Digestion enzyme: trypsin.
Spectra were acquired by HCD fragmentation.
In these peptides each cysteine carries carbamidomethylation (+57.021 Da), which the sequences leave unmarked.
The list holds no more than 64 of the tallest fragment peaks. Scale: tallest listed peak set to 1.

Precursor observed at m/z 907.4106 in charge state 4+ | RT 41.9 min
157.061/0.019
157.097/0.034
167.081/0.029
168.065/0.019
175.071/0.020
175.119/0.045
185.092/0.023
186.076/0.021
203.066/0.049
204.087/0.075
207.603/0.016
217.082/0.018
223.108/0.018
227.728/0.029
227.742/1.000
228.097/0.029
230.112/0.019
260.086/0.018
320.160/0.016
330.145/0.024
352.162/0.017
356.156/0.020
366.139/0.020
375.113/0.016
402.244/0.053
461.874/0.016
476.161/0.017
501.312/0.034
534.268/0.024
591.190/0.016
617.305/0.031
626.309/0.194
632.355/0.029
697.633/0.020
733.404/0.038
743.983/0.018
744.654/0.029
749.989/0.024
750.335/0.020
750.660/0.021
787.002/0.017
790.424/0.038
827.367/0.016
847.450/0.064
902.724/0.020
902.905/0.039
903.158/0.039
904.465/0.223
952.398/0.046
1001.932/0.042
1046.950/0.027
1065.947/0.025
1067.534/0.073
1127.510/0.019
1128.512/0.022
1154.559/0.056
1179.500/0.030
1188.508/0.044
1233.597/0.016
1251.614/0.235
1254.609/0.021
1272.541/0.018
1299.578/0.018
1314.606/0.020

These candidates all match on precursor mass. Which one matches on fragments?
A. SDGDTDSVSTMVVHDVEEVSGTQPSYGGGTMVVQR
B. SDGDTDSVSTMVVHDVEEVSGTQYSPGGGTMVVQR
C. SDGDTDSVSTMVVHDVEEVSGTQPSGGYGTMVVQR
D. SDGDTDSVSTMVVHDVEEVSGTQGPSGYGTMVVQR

The answer is A.

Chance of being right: 99%
Ion assignments:
157.097  int(PS-CO)
167.081  int(PS-H2O)
175.071  a2
175.119  y1
185.092  int(PS)
203.066  b2
217.082  int(DT)
230.112  int(TQ)
260.086  b3
352.162  int(VHD)
375.113  b4
402.244  y3
476.161  b5
501.312  y4
534.268  y10++
591.190  b6
617.305  y12-H2O++
626.309  y12++
632.355  y5
733.404  y6
790.424  y7
847.450  y8
902.905  precursor-H2O++++
903.158  precursor-NH3++++
904.465  y9
952.398  b18++
1001.932  b19++
1067.534  y10
1154.559  y11
1179.500  b23-H2O++
1188.508  b23++
1233.597  y12-H2O
1251.614  y12